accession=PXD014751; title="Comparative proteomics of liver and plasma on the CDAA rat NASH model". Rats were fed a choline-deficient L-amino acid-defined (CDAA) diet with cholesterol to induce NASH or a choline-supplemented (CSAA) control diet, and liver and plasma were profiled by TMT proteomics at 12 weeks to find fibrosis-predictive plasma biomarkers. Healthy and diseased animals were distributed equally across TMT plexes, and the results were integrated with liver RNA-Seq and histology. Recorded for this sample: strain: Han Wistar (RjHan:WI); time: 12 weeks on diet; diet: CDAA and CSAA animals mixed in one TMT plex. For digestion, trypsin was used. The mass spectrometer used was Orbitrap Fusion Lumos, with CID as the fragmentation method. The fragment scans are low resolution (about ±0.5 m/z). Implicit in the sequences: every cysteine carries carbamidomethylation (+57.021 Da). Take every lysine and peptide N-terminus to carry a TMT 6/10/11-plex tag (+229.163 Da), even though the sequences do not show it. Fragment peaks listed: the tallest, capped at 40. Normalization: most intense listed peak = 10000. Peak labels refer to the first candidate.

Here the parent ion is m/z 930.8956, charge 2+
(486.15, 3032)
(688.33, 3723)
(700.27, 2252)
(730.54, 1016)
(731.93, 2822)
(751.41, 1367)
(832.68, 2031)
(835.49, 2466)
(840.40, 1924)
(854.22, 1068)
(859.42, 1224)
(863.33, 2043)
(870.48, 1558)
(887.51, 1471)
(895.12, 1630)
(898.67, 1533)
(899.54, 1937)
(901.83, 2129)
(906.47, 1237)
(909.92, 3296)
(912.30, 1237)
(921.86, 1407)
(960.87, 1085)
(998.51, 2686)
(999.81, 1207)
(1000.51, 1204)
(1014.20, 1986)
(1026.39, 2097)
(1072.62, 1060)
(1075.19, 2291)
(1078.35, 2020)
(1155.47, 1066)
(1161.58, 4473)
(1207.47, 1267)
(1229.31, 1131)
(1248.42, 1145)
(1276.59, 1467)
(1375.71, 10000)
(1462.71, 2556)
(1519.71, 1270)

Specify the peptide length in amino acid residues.
It has 13 residues.

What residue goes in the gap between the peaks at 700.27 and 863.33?
The gap equals 163.06 and corresponds to tyrosine (Y), which has a residue mass of 163.06.

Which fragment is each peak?
486.15: y4+
700.27: y6+ +DV
863.33: y7+ +Y
1026.39: y8+ +Y
1155.47: y9+ +E
835.49: b5+
998.51: b6+ +Y
1161.58: b7+ +Y
1276.59: b8+ +D
1375.71: b9+ +V
1462.71: b10+ +S
1519.71: b11+ +G
688.33: b4-H2O+
921.86: p-H2O++

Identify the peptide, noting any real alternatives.
SEM(ox)IEYYDVSGCY
Probability correct: 99%

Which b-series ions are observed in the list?
b5, b6, b7, b8, b9, b10 and b11.

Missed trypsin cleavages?
No missed sites.

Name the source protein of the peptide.
Bifunctional glutamate/proline--tRNA ligase (Eprs1, A0A8I6GJ92), residues 1042 to 1054; the same sequence is also encoded elsewhere (other genes: 1).

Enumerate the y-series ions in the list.
y4, y6, y7, y8 and y9.